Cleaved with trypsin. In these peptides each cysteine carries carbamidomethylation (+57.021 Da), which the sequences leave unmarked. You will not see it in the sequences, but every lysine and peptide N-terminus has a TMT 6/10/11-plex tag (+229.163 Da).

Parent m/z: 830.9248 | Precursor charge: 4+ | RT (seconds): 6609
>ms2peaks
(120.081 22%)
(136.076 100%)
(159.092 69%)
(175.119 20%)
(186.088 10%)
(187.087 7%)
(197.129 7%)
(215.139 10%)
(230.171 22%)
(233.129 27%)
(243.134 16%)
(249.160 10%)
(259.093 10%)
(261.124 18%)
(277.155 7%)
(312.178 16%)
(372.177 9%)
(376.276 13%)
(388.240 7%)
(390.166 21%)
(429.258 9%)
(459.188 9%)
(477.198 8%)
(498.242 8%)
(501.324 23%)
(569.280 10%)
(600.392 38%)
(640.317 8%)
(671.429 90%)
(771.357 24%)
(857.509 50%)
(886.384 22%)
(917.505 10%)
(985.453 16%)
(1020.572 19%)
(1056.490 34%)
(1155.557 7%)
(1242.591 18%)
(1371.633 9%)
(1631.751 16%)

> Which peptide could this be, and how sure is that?
1) ASLVAWYLEELGQPYESVAVDMAAGEHR (probable, 90%)

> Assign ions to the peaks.
136.076: imm(Y)
159.092: imm(W)
175.119: y1
186.088: int GQ
215.139: int LE-CO
230.171: cleaved tag
233.129: int PY-CO
243.134: int LE
249.160: int YL-CO
259.093: int EE
261.124: int PY
277.155: int YL
312.178: y2
372.177: int LEE
388.240: b2
390.166: int PYE
477.198: int PYES
498.242: y4
501.324: b3
569.280: y5
600.392: b4
640.317: y6
671.429: b5
771.357: y7
857.509: b6
886.384: y8
985.453: y9
1020.572: b7
1056.490: y10
1155.557: y11
1242.591: y12
1371.633: y13
1631.751: y15

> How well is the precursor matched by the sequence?
The error is +9.5 ppm relative to the theoretical m/z of 830.9169.

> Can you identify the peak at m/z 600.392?
That peak, m/z 600.392, is b4: the first 4 residues (ASLV), charge 1+.

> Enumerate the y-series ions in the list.
y1, y2, y4, y5, y6, y7, y8, y9, y10, y11, y12, y13 and y15.

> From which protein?
Glutathione S-transferase (Synpcc7942_1256, Q31NT3), residues 12 to 39.